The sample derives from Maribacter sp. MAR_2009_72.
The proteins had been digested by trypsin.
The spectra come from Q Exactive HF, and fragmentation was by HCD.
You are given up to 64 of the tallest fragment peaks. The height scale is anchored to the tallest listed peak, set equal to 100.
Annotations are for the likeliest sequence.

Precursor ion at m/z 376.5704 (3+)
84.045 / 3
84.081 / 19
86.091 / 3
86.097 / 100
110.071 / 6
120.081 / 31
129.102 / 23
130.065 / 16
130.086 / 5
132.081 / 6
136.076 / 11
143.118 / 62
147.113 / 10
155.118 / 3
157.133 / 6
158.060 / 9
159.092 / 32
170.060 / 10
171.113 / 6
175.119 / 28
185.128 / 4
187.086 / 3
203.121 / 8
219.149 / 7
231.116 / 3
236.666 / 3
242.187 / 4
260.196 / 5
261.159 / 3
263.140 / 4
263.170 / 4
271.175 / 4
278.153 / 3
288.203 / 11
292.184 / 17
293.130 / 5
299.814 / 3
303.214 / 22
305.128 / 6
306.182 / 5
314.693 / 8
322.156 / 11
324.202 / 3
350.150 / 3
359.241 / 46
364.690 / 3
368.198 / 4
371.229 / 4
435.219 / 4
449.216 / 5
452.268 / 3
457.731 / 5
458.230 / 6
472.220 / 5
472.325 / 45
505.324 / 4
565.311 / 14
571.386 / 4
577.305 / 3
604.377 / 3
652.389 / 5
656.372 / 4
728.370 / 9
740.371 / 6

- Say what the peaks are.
  y1 at 175.119, y2 at 288.203, y3 at 359.241, y4 at 472.325, y4(2+) at 236.666, b2 at 242.187, b3 at 371.229, b5 at 656.372, y2-NH3 at 271.175, imm. E-H2O at 84.045, imm. K-NH3 at 84.081, imm. L/I at 86.097, imm. W at 159.092

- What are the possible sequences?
  IKEWVLAIR (confidence 99%)

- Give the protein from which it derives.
  Penicillin-binding protein 1A (SAMN05192540_1242, A0A1H4LB51, Maribacter dokdonensis), residues 156 to 164 (not unique: other genes encoding it, 1).

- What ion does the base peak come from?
  The m/z 86.097 peak is imm. L/I, meaning the immonium ion of leucine or isoleucine.